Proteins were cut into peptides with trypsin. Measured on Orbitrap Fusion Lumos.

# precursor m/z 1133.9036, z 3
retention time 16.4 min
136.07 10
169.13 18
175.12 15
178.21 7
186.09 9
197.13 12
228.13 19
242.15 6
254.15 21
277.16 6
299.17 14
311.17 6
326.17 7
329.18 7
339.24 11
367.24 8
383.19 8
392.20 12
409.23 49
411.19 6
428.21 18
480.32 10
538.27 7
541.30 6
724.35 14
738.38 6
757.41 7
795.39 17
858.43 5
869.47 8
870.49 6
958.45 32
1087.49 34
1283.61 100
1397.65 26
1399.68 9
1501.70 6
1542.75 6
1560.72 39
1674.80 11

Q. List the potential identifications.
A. LNAELSQLQFSEPVGIIYNPVEYAWEPHR
Probability: 99%

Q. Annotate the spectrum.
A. 1283.61 y10, 409.23 y3, 1560.72 y12, 1087.49 y8, 958.45 y7, 1397.65 y11, 254.15 internal-PVG, 228.13 b2, 169.13 internal-PV-CO, 428.21 b4, 795.39 y6, 175.12 y1, 724.35 y5, 299.17 b3, 392.20 y3-NH3, 197.13 internal-PV, 480.32 internal-PVGII, 136.07 imm. Y, 186.09 internal-NA, 869.47 b8, 383.19 internal-EPVG, 367.24 internal-PVGI, 329.18 internal-LSQ, 538.27 y4, 326.17 internal-EPV, 738.38 b7-H2O, 311.17 internal-NPV, 411.19 b4-NH3, 541.30 b5, 1542.75 y26-NH3 2+, 277.16 internal-IY, 242.15 internal-QL

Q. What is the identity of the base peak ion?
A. The peak at m/z 1283.61 is assigned to y10, which represents the last 10 residues (PVEYAWEPHR), charge 1+.

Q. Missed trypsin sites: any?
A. Missed sites: 0.

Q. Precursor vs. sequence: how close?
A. The theoretical value, m/z 1133.9051, yields a relative error of -1.3 ppm.

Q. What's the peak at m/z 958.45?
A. The peak at m/z 958.45 belongs to y7, i.e. the last 7 residues (YAWEPHR), charge 1+.